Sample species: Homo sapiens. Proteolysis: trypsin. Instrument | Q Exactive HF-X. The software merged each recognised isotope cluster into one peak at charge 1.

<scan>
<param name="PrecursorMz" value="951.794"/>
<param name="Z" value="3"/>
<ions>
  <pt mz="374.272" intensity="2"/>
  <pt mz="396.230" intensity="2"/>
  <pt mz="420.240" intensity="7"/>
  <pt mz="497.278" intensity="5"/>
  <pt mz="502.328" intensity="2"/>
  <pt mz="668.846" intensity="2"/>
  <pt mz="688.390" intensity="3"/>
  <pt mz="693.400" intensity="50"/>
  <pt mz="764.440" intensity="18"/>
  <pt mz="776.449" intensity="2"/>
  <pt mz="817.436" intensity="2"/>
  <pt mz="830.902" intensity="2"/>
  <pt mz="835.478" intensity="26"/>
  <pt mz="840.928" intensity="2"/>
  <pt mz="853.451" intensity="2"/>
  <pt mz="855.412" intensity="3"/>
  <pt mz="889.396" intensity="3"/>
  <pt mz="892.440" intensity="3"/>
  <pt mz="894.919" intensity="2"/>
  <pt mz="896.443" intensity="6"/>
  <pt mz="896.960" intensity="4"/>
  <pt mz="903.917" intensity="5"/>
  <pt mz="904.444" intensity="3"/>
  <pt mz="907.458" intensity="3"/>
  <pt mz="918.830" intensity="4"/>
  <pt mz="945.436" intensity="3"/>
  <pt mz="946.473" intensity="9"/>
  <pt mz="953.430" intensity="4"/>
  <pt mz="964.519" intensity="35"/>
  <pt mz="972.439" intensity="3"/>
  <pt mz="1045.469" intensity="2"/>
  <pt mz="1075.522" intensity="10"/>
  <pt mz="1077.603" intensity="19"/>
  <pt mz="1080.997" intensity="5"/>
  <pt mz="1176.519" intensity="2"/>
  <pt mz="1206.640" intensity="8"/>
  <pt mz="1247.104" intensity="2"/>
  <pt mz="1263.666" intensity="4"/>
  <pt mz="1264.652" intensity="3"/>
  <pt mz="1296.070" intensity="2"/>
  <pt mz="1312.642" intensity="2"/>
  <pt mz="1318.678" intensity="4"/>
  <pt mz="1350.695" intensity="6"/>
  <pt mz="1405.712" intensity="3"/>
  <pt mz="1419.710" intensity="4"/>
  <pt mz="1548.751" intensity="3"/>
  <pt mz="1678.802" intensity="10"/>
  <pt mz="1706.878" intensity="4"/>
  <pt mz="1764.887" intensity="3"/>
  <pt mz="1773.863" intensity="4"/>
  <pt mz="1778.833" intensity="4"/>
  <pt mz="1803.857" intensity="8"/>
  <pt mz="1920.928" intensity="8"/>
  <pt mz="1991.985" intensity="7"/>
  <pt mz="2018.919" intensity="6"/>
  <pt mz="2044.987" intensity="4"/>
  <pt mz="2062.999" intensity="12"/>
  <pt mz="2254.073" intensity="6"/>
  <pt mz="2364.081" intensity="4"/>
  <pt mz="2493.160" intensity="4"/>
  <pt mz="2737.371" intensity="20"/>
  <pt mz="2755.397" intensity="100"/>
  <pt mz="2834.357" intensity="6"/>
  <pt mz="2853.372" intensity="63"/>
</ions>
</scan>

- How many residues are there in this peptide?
  26 residues.

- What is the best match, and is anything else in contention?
    K(+4.03)IQQGEEEEK(+4.03)ES(+79.97)SGEIEAAPVTGTGR(+6.02): probable, 90%
  K(+4.03)IQQGEEEEK(+4.03)ESS(+79.97)GEIEAAPVTGTGR(+6.02): outside chance, 5%
Localization is not certain.

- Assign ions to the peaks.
  b3 (374.27), y4 (396.23), y5 (497.28), b4 (502.33), b11 2+ (668.85), b6 (688.39), y7 (693.40), y8 (764.44), b7 (817.44), y9 (835.48), b16-H3PO4 2+ (896.44), b16 2+ (945.44), b8 (946.47), y10 (964.52), b18 2+ (1045.47), b9 (1075.52), y11 (1077.60), b19 2+ (1081.00), y22 2+ (1176.52), y12 (1206.64), y13 (1263.67), y24-NH3 2+ (1296.07), b11-H2O (1318.68), y14 (1350.70), b12-H3PO4 (1405.71), y15-H3PO4 (1419.71), y16-H3PO4 (1548.75), b15-H3PO4 (1678.80), b17-H3PO4 (1920.93), b18-H3PO4 (1991.99), b17 (2018.92), b19-H3PO4 (2063.00), y22-H3PO4 (2254.07), p (2853.37)